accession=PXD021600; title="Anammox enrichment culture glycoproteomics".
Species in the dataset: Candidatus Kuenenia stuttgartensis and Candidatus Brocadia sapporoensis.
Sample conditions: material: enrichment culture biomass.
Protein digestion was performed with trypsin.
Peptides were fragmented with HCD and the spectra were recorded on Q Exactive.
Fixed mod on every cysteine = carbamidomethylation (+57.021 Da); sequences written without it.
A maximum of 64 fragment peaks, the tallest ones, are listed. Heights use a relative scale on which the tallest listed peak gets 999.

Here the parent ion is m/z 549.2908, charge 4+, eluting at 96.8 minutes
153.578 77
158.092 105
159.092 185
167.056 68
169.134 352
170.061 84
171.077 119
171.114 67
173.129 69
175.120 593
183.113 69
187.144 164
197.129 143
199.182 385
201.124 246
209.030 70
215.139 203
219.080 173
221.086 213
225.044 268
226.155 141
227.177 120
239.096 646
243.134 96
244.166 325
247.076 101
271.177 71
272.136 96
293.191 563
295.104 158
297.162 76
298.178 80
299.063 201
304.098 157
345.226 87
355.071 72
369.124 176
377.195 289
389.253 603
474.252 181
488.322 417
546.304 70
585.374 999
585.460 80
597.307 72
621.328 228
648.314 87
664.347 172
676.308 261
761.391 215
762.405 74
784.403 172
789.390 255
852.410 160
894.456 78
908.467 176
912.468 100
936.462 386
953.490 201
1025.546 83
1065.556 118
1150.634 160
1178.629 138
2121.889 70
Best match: RDFEQIFKEMDGLPVTIR
P(correct): 0.99
Formula: C98H156N26O29S
Calculated monoisotopic mass: 2193.1252 Da
Precursor mass error: +4.0 ppm
Intensity explained: 41%
Bonds covered: 9 of 17
Species: Kuenenia stuttgartiensis
Measured neutral mass: 2193.134 Da
Stretches of unproven order: R1-D2, F3-Q5, K8-E9, M10-L13, T16-I17
Peak labels: y1-NH3 158.092 | y1 175.120 | y2-NH3 271.177 | b2 272.136 | y5^2+ 293.191 | internal PVT 298.178 | internal MDG 304.098 | y3 389.253 | y4 488.322 | y5 585.374 | b9^2+ 597.307 | a5 648.314 | b5 676.308 | b6 789.390 | b15-H2O^2+ 894.456 | a7 908.467 | b7 936.462 | y16-NH3^2+ 953.490